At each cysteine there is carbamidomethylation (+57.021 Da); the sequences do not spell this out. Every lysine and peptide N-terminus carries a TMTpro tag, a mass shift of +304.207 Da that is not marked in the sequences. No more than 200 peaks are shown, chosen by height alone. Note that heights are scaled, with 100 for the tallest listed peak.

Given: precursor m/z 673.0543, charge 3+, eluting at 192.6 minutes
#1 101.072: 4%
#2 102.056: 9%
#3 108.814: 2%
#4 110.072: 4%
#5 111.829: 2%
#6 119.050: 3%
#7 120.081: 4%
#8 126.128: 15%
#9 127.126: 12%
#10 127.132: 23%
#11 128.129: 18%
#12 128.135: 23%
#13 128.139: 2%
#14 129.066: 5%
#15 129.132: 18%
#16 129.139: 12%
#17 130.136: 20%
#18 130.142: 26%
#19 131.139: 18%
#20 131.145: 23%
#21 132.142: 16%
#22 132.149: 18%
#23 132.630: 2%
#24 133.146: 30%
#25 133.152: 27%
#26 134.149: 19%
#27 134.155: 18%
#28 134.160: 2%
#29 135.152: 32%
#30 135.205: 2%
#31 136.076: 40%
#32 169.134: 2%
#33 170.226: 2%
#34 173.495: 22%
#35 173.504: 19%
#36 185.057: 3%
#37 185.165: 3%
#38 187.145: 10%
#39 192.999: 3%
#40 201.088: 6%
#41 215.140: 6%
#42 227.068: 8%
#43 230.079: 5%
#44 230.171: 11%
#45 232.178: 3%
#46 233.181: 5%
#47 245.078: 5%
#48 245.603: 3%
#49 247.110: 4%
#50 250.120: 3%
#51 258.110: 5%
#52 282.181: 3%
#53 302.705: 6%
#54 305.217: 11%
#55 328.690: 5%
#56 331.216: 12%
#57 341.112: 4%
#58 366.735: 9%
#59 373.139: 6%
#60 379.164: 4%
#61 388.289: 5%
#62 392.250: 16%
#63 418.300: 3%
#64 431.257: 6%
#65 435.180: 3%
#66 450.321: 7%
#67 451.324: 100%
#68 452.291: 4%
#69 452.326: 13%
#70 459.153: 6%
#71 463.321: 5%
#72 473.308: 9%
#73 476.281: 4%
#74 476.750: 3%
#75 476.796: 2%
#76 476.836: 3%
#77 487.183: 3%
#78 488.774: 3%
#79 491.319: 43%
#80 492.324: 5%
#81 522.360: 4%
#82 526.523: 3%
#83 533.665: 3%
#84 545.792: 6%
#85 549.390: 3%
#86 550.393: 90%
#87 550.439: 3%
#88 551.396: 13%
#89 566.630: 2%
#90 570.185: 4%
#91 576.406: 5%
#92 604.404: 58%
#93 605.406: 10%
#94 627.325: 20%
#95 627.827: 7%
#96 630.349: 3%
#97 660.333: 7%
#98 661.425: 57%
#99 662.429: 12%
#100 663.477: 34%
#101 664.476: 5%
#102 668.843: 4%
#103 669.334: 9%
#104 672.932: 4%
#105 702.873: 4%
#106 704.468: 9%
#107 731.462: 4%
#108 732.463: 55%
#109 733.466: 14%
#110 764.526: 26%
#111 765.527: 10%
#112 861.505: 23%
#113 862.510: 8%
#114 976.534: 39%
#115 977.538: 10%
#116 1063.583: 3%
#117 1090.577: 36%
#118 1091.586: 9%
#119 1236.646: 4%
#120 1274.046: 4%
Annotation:
451.324  y1
550.393  y2
604.404  b3
661.425  b4
732.463  b5
491.319  b2
136.076  immonium Y
976.534  b7
1090.577  b8
663.477  y3
135.152  reporter
133.146  reporter
133.152  reporter
130.142  reporter
764.526  y4
861.505  b6
131.145  reporter
128.135  reporter
127.132  reporter
130.136  reporter
134.149  reporter
129.132  reporter
134.155  reporter
132.149  reporter
131.139  reporter
128.129  reporter
392.250  b1
132.142  reporter
126.128  reporter
733.466  b5 isotope
551.396  y2 isotope
452.326  y1 isotope
127.126  reporter
662.429  b4 isotope
129.139  reporter
305.217  cleaved tag
605.406  b3 isotope
187.145  int. TL-CO
977.538  b7 isotope
765.527  y4 isotope
473.308  b2-H2O
102.056  immonium E
1091.586  b8 isotope
704.468  a5
862.510  b6 isotope
227.068  int. ED-H2O
373.139  int. GAED
201.088  int. AE
215.140  int. TL
463.321  a2
230.079  int. DN
129.066  int. GA
492.324  b2 isotope
664.476  y3 isotope
576.406  a3
245.078  int. ED
258.110  int. GAE
379.164  int. NYT
101.072  int. GA-CO
128.139  reporter
134.160  reporter
Putative peptide: SVLGAEDNYTLVK
Posterior probability: 99%
Not ruled out: none
Formula: C78[13C]14H151N17[15N]4O28
Mass error: +1.1 ppm
Backbone bonds with an ion: 12 of 12
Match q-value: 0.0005
Source protein: Methionine--tRNA ligase, cytoplasmic (Mars1, Q68FL6)
Species: Mus musculus
Neutral mass: 2016.141 Da
Stretches of unproven order: none

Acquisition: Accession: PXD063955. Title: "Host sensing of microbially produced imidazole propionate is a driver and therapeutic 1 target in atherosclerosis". This sample is of Mus musculus origin. The digestion used trypsin. Fragment spectra were generated by HCD and measured on Orbitrap Fusion.